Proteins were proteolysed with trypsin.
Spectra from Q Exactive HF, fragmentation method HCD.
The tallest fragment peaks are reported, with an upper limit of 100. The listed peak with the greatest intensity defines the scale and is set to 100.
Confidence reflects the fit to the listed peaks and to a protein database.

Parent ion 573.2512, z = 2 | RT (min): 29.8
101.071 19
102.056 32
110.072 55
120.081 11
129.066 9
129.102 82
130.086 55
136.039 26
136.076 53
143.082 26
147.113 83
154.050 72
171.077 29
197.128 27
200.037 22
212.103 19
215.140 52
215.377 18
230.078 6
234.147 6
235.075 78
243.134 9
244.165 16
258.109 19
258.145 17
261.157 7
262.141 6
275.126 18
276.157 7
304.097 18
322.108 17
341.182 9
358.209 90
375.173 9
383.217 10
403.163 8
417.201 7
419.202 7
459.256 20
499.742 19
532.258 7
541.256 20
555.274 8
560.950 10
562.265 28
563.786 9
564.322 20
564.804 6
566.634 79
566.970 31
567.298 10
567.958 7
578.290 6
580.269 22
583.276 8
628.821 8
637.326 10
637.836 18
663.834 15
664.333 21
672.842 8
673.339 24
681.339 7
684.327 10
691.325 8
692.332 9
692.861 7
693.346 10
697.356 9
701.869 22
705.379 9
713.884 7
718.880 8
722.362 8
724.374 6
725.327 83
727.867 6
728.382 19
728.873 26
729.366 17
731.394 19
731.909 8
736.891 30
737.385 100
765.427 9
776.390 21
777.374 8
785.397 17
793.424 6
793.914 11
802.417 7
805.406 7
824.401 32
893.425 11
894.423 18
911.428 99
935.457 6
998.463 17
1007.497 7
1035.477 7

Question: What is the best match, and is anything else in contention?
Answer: SM(ox)SVYCTPNK
Chance of being right: 0.99

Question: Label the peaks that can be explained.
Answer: y1-H2O (129.102), y1-NH3 (130.086), imm. Y (136.076), y1 (147.113), b2-CH4SO (171.077), b2 (235.075), b3-CH4SO (258.109), y2 (261.157), b3-H2O (304.097), b3 (322.108), y3-NH3 (341.182), y3 (358.209), b4-H2O (403.163), y4 (459.256), prec-CH4SO++ (541.256), y5 (562.265), y6 (725.327), y7 (824.401), y8-H2O (893.425), y8 (911.428)

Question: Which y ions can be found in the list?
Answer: y1, y2, y3, y4, y5, y6, y7 and y8.

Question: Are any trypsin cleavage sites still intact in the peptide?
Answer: There are none.